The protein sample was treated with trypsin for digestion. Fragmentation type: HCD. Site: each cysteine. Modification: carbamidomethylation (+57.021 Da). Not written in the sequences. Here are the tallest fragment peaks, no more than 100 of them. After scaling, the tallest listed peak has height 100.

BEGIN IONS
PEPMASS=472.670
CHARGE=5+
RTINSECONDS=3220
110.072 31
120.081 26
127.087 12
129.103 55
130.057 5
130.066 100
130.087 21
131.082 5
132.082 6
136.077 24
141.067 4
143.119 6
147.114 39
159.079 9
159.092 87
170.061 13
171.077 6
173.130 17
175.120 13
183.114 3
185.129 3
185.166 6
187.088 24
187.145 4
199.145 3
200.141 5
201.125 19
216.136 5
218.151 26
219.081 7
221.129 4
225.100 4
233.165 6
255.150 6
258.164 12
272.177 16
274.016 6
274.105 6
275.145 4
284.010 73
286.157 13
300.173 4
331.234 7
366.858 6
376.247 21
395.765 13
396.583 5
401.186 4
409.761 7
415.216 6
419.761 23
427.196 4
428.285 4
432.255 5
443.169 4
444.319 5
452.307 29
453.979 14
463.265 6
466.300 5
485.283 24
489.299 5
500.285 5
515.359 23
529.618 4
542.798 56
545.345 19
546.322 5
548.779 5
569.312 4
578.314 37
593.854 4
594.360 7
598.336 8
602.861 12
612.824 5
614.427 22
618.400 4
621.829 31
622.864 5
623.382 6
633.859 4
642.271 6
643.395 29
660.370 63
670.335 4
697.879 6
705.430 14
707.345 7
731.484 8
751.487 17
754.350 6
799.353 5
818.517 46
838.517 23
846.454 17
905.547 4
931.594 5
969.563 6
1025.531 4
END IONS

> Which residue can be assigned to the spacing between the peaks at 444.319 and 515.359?
The residue mass of alanine (A) is 71.037, which matches the gap of 71.040.

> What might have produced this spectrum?
ISKVKYVIWSADMSHVALLAK
P(correct): 90%

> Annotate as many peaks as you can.
H immonium at 110.072 | y1-H2O at 129.103 | y1-NH3 at 130.087 | Y immonium at 136.077 | y1 at 147.114 | W immonium at 159.092 | a2 at 173.130 | b2-H2O at 183.114 | internal AL at 185.129 | y2-H2O at 200.141 | b2 at 201.125 | internal SK at 216.136 | y2 at 218.151 | internal MS at 219.081 | internal SH at 225.100 | internal IW-CO at 272.177 | internal SAD at 274.105 | internal IW at 300.173 | y3 at 331.234 | y7++ at 376.247 | b7++ at 409.761 | y8++ at 419.761 | b4 at 428.285 | y4 at 444.319 | b8++ at 466.300 | y9++ at 485.283 | y5 at 515.359 | y10++ at 542.798 | y11-H2O++ at 569.312 | y11++ at 578.314 | b10-H2O++ at 593.854 | b10++ at 602.861 | y12-H2O++ at 612.824 | y6 at 614.427 | y12++ at 621.829 | y7 at 751.487 | b7 at 818.517 | y8 at 838.517 | b8 at 931.594 | y9 at 969.563

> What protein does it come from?
Coatomer subunit alpha (COPA, P53621), residues 488 to 508.